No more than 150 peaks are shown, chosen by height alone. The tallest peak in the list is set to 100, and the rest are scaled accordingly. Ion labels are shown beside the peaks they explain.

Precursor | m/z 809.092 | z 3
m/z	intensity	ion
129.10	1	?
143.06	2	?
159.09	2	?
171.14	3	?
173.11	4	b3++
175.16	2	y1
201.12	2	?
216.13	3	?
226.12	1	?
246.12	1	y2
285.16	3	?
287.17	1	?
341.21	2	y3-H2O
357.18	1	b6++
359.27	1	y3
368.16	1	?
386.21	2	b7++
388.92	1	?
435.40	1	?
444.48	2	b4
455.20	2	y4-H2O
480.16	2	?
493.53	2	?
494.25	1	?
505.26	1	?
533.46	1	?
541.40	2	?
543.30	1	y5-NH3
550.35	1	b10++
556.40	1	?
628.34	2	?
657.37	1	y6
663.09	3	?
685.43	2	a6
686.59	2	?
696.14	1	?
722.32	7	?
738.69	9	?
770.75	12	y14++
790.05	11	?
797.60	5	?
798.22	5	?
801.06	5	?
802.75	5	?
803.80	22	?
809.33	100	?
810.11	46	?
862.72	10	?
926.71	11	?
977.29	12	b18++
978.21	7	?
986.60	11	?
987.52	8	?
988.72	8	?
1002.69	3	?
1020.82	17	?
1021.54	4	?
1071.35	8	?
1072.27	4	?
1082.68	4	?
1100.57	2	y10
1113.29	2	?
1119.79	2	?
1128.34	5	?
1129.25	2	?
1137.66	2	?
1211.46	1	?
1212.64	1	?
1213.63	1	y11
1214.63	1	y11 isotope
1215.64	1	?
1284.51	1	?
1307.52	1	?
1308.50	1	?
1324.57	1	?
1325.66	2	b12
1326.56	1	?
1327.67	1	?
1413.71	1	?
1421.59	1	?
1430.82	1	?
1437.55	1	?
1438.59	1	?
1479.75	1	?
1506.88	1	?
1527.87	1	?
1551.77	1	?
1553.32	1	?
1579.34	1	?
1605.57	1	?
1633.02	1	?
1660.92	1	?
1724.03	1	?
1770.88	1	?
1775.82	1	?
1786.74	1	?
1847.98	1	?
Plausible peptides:
  TRSVLRGDDVLLPCDQPSNLAR (99%)
Modifications: none; Theoretical neutral mass: 2424.2543 Da; Intensity explained: 12%; Measured neutral mass: 2424.254 Da; Order taken from the database: T1-S3, L5-R6, D9-V10, P13-Q16, P17-S18

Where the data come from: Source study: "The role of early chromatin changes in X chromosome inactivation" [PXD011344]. The material is from Mus musculus. Proteolysis: trypsin. MS2 spectra: HCD, acquired on Orbitrap Fusion. Low-resolution MS/MS; allow 0.5 m/z on fragment masses.